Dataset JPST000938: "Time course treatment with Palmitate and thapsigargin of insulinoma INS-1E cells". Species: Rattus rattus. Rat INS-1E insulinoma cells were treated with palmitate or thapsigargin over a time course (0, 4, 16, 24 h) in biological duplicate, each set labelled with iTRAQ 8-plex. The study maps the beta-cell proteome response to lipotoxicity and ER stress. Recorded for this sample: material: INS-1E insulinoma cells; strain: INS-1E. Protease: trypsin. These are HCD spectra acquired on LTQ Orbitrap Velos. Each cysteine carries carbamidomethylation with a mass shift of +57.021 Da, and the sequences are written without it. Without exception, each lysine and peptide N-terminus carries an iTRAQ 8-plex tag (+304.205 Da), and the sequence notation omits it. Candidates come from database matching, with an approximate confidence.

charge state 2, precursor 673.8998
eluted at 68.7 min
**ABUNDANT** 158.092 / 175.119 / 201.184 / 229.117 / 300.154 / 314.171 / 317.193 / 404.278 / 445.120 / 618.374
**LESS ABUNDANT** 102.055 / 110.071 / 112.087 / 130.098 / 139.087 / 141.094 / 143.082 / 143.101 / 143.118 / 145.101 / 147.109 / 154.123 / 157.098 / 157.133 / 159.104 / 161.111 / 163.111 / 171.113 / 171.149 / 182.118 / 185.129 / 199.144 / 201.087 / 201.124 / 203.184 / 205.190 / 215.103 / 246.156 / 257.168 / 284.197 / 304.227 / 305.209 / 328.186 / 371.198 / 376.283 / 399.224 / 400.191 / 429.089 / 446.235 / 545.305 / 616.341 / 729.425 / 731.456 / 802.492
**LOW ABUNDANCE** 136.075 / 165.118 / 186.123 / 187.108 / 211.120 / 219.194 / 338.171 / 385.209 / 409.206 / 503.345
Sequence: VVDLAVEAAR - very high
PTMs: only the fixed ones
Molecular formula: C52[13C]7H103N16[15N]O18
Precursor error: -1.6 ppm
Share of listed intensity explained: 42%
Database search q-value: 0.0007
Order not fixed by the main ion series: none
Explained peaks: 175.12 is y1 | 300.15 is internal-DLA | 158.09 is y1-NH3 | 618.37 is b3 | 317.19 is y3 | 404.28 is b1 | 328.19 is internal-VDL | 399.22 is internal-VDLA | 729.43 is y7 | 112.09 is imm(R-NH3) | 616.34 is y6 | 376.28 is a1 | 731.46 is b4 | 305.21 is whole tag | 246.16 is y2 | 284.20 is internal-LAV | 446.24 is y4 | 371.20 is internal-AVEA | 545.31 is y5 | 102.06 is imm(E) | 802.49 is b5 | 503.35 is b2